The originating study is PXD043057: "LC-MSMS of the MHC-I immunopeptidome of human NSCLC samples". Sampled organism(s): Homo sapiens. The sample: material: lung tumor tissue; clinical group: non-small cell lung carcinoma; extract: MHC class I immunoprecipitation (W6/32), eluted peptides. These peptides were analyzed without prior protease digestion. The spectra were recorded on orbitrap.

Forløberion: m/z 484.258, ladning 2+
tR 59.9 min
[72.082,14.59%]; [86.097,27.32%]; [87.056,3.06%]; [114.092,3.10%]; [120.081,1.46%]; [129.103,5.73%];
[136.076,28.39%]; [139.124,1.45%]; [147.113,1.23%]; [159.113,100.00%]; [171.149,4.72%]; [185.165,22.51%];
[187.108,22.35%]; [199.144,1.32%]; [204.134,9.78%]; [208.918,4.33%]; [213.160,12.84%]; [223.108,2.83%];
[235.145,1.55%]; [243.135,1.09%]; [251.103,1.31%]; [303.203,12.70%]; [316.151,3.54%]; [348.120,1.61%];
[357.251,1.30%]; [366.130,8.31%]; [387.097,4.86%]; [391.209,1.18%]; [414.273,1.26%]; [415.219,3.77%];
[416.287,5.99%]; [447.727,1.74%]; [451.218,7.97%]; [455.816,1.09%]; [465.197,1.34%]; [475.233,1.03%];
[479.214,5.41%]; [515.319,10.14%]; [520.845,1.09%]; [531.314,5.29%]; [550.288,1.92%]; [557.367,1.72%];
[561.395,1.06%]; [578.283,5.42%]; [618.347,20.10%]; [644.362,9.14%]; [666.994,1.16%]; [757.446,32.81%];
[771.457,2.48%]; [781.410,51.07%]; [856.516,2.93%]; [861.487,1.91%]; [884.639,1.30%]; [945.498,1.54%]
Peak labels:
  147.113 y1 +K
  204.134 y2 +G
  303.203 y3 +V
  416.287 y4 +I
  531.314 y5 +D
  618.347 y6 +S
  781.410 y7 +Y
  391.209 y7^2
  187.108 b2 +SV
  129.103 y1-H2O
  159.113 a2
  185.165 internal-IV-CO
  213.160 internal-IV
  223.108 internal-YS-CO
  251.103 internal-YS
  316.151 internal-SDI
  348.120 internal-YSD-H2O
  366.130 internal-YSD
  415.219 internal-SDIV
  465.197 internal-VYSD
  479.214 internal-YSDI
  72.082 immonium V
  86.097 immonium L/I
  136.076 immonium Y
Top candidate: SVYSDIVGK
Probability correct: 0.99
Elemental formula: C43H70N10O15 | Share of listed intensity explained: 76% | Bonds covered: 7 of 8 | Species: Homo sapiens | Residues whose order the peaks leave open: S1-V2